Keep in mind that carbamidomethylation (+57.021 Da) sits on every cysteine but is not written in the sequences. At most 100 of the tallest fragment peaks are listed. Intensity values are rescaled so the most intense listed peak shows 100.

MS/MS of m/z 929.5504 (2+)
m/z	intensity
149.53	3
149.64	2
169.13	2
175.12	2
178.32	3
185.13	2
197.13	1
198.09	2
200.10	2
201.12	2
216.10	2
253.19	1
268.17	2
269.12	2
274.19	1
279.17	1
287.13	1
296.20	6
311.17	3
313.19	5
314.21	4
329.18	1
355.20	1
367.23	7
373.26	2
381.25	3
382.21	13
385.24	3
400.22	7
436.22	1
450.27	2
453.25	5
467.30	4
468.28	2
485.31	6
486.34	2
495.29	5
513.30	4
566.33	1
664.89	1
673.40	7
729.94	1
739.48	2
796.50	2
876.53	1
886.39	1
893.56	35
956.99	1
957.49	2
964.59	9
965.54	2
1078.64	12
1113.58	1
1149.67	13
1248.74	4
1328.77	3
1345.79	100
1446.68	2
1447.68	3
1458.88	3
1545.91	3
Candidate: LAQSLPVANAPGPGVIVVR (confidence 99%)
PTMs: none | Chemical formula: C84H144N24O23 | Cleavages seen: 15 of 18 | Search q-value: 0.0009 | Stretches of unproven order: L1-A2, P13-V15
Fragment ions: 169.13: int PV-CO, 175.12: y(1), 185.13: b(2), 197.13: int PV, 198.09: int QS-H2O, 200.10: int AQ, 201.12: int SL, 216.10: int QS, 268.17: int PVA, 269.12: int AQS-H2O, 274.19: y(2), 287.13: int AQS, 311.17: int GPGV, 313.19: b(3), 329.18: int QSL, 367.23: int PGVI, 373.26: y(3), 381.25: int LPVA, 382.21: b(4)-H2O, 400.22: b(4), 453.25: int PVANA, 485.31: a(5), 486.34: y(4), 495.29: b(5)-H2O, 513.30: b(5), 664.89: y(14)-NH3²⁺, 673.40: y(14)²⁺, 729.94: y(15)²⁺, 739.48: y(7), 796.50: y(8), 876.53: y(9)-NH3, 893.56: y(9), 964.59: y(10), 965.54: b(10), 1078.64: y(11), 1149.67: y(12), 1248.74: y(13), 1328.77: y(14)-NH3, 1345.79: y(14), 1458.88: y(15), 1545.91: y(16)

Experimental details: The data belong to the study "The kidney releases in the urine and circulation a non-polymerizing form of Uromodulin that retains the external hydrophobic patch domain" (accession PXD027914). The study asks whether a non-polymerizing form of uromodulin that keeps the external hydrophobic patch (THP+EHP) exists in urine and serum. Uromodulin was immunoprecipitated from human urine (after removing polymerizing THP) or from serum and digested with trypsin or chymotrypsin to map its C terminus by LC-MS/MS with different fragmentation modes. Experimental condition: organism: Homo sapiens; method: Orbitrap Fusion Lumos, trypsin digest, EThcD. The sample was digested using trypsin. Tandem mass spectra were obtained by HCD.